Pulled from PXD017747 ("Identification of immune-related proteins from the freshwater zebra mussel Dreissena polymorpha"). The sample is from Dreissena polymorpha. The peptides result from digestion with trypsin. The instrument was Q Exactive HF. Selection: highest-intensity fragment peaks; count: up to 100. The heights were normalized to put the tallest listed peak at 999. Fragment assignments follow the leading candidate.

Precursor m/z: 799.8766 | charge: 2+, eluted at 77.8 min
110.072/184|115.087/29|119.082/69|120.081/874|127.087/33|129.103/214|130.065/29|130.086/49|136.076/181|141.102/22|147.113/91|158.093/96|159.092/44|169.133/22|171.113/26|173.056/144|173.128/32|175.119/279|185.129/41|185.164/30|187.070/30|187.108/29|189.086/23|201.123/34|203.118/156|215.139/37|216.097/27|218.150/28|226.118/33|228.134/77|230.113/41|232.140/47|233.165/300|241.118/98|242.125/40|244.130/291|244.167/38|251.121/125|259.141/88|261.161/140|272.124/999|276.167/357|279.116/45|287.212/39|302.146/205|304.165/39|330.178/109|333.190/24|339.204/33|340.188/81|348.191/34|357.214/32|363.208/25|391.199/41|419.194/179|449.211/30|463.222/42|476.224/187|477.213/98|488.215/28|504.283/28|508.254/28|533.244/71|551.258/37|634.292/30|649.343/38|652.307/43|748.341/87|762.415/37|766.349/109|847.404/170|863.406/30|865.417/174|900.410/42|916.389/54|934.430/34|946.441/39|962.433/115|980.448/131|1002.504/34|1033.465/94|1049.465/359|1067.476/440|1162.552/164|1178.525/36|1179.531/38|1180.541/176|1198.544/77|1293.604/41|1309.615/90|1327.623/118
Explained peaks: {"y1": 175.12, "y2": 276.17, "y4": 551.26, "y5": 652.31, "y6": 766.35, "y7": 865.42, "y8": 980.45, "y9": 1067.48, "y11": 1327.62, "b2": 173.06, "b3": 272.12, "b4": 419.19, "y1-17": 158.09, "y2-17": 259.14, "y3-18": 476.22, "y3-17": 477.21, "y4-18": 533.24, "y5-18": 634.29, "y6-18": 748.34, "y7-18": 847.40, "y8-18": 962.43, "y9-18": 1049.47, "y10-18": 1162.55, "y11-18": 1309.62, "a3": 244.13, "a4": 391.20, "internal LS-28": 173.13, "internal LS": 201.12, "internal NT": 216.10, "internal FL-28": 233.17, "internal FL": 261.16, "internal GVF": 304.17, "internal FLS": 348.19, "internal FLSD": 463.22, "F immonium": 120.08, "W immonium": 159.09}
Possible sequences: {"DGVFLSDVNTGW(+31.99)TR": "90%"}
Calculated monoisotopic mass: 1597.7372 Da
Matched intensity: 66%
Bonds covered: 11 of 13
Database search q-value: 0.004
Precursor neutral mass: 1597.739 Da